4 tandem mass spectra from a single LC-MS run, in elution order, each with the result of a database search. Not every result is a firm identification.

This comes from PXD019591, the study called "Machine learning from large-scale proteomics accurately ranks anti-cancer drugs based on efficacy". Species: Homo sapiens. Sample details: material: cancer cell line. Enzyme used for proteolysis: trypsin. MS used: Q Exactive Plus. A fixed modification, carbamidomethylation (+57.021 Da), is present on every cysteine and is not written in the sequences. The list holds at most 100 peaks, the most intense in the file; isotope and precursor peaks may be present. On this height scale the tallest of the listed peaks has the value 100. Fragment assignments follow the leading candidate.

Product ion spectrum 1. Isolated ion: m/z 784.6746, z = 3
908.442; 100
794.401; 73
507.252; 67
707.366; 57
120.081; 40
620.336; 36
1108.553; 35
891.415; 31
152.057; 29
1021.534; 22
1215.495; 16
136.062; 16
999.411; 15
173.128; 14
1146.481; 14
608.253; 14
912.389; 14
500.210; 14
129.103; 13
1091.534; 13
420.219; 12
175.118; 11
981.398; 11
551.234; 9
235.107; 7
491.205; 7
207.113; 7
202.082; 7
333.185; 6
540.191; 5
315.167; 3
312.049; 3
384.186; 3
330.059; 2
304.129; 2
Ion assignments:
m/z 175.118: y1+
m/z 333.185: y3+
m/z 420.219: y4+
m/z 507.252: y5+
m/z 620.336: y6+
m/z 707.366: y7+
m/z 794.401: y8+
m/z 908.442: y9+
m/z 1021.534: y10+
m/z 1108.553: y11+
m/z 891.415: y9-NH3+
m/z 1091.534: y11-NH3+
m/z 912.389: b9-H3PO4+
m/z 999.411: b10-H3PO4+
m/z 500.210: b10-H3PO4++
m/z 540.191: b10-H2O++
m/z 1146.481: b11-H3PO4+
m/z 129.103: a2+
m/z 202.082: int(NS)
m/z 207.113: int(SF-CO)
m/z 235.107: int(SF)
m/z 315.167: int(SLN)
m/z 120.081: Imm-F
Interpretation: GVS(ph)GDRDENSFSLNSSISSSAR - 0.95
Modifications: phosphorylation on S3
Elemental formula: C90H147N30O42P
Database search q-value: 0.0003
Precursor neutral mass: 2351.002 Da
Order not shown by the fragments: G1-F11, S20-A21

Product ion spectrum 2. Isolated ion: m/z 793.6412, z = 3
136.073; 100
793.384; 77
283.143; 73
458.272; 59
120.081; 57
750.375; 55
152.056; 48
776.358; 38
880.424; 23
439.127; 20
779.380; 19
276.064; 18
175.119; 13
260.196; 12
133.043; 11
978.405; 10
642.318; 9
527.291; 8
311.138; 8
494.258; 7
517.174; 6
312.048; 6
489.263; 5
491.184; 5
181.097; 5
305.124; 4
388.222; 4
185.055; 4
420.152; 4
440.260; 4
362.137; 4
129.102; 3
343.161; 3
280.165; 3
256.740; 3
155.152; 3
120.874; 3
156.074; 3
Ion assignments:
m/z 175.119: y1+
m/z 458.272: y4+
m/z 978.405: y8+
m/z 311.138: b2+
m/z 440.260: y4-H2O+
m/z 527.291: y5-H3PO4+
m/z 642.318: y6-H3PO4+
m/z 362.137: y6-NH3++
m/z 779.380: y7-H3PO4+
m/z 880.424: y8-H3PO4+
m/z 283.143: a2+
m/z 276.064: int(CD)
m/z 439.127: int(YCD)
m/z 120.081: Imm-F
m/z 133.043: Imm-C(cam)
m/z 136.073: Imm-Y
Interpretation: FYCDYCDTYLTHDS(ph)PSVR - 0.90
Modifications: phosphorylation on S14
Elemental formula: C100H140N25O37PS2
Precursor neutral mass: 2377.902 Da
Order not shown by the fragments: F1-Y2, C3-L10, T11-S14, P15-V17

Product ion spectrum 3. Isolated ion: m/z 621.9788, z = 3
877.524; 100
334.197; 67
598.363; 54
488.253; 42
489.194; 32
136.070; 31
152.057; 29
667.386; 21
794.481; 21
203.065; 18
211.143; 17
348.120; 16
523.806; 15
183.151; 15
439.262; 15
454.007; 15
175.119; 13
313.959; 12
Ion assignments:
m/z 175.119: y1+
m/z 598.363: y5+
m/z 488.253: y8++
m/z 203.065: b2+
m/z 489.194: b5+
m/z 667.386: y6-H3PO4+
m/z 334.197: y6-H3PO4++
m/z 877.524: y8-H3PO4+
m/z 439.262: y8-H3PO4++
m/z 183.151: int(PL-CO)
m/z 211.143: int(PL)
Interpretation: SDSQASLTVPLS(ph)PQVVR - 0.90
Modifications: phosphorylation on S12
Elemental formula: C76H131N22O30P
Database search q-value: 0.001
Precursor neutral mass: 1862.915 Da
Order not shown by the fragments: S1-D2, S3-A5, S6-V9, P10-S12, P13-V16

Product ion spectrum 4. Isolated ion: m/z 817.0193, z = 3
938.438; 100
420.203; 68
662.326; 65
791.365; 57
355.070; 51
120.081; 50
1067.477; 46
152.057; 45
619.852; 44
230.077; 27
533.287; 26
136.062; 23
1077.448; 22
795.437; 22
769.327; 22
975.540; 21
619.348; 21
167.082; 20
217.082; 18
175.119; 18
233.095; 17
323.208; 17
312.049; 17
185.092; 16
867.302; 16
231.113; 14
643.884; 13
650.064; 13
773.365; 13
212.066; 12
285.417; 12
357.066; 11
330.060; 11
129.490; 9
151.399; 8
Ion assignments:
m/z 175.119: y1+
m/z 420.203: y3+
m/z 533.287: y4+
m/z 662.326: y5+
m/z 791.365: y6+
m/z 938.438: y7+
m/z 1067.477: y8+
m/z 773.365: y6-H2O+
m/z 867.302: b7-H2O+
m/z 1077.448: b9-H2O+
m/z 233.095: a2+
m/z 217.082: int(DT)
m/z 120.081: Imm-F
Interpretation: EMDTART(ph)PLSEAEFEEIMNR - 0.50; alternatively EMDT(ph)ARTPLSEAEFEEIMNR - 0.30; alternatively EMDTARTPLS(ph)EAEFEEIMNR - 0.10
The fragments leave the site open.
Precursor neutral mass: 2448.036 Da